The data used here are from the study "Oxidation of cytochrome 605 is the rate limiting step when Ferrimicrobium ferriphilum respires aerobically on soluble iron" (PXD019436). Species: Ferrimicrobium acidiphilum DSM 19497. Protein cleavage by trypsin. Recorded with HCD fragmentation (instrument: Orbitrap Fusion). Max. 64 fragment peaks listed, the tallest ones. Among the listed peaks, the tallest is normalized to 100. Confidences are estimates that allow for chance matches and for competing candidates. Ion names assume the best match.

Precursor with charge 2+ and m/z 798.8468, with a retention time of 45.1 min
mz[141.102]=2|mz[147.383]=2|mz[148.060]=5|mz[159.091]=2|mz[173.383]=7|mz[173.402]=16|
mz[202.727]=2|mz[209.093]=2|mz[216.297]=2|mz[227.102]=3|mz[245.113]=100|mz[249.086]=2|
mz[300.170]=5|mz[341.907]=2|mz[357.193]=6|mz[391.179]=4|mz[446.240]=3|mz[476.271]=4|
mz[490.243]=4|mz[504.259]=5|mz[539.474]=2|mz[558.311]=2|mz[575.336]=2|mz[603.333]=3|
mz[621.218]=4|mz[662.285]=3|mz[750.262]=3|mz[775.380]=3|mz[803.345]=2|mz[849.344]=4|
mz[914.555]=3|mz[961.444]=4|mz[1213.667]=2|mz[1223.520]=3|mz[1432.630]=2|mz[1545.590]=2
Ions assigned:
245.113,y2+
357.193,b3+
504.259,b4+
300.170,b2+
148.060,y1+
961.444,b9+
391.179,WGF internal
490.243,WGFV internal
1223.520,b11+
227.102,y2-H2O+
775.380,b7+
603.333,b5+
575.336,a5+
159.091,immonium W
Candidate sequences:
- IWGFVGDGEFDEPE (almost certain, 99%)
Molecular formula: C74H97N15O25 | Theoretical neutral mass: 1595.6780 Da | Precursor mass error: +0.7 ppm | Bond coverage: 9 of 13 | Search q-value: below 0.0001 | Protein: Pyruvate dehydrogenase E1 component (aceE, A0A0D8FY29) | Residues: 278-291 | Taxon: Ferrimicrobium acidiphilum | Peptide ends: one end was not made by the enzyme